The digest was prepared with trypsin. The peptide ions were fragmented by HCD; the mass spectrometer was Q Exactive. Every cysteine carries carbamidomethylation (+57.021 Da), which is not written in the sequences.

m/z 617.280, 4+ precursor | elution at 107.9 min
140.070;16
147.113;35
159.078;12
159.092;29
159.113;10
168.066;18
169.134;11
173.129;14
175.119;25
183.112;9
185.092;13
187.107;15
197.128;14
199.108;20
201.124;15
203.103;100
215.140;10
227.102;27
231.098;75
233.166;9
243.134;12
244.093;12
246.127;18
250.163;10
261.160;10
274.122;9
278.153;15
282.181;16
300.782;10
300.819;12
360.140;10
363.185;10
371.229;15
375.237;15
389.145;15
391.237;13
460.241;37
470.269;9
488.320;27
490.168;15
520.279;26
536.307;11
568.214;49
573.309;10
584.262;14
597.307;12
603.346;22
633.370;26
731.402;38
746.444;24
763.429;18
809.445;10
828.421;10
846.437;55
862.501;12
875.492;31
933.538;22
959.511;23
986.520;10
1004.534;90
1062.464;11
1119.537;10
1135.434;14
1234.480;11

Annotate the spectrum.
175.12 -> y1+ +R, 375.24 -> y3+ +SL, 488.32 -> y4+ +L, 603.35 -> y5+ +D, 731.40 -> y7+ +GA, 846.44 -> y8+ +D, 959.51 -> y9+ +L, 1119.54 -> y10+ +C, 490.17 -> b8++, 360.14 -> b9+++ +V, 1135.43 -> b10+ +G, 568.21 -> b10++, 1234.48 -> b11+ +V, 828.42 -> y8-H2O+, 244.09 -> int(DGA)

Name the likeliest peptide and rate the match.
#1 HNCDHAEDVGVICLDGADLSLR (0.90)

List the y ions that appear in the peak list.
y1, y3, y4, y5, y7, y8, y9 and y10.

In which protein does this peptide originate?
Scavenger receptor cysteine-rich type 1 protein M130 (Cd163, A0A0G2JVY2), residues 245 to 266.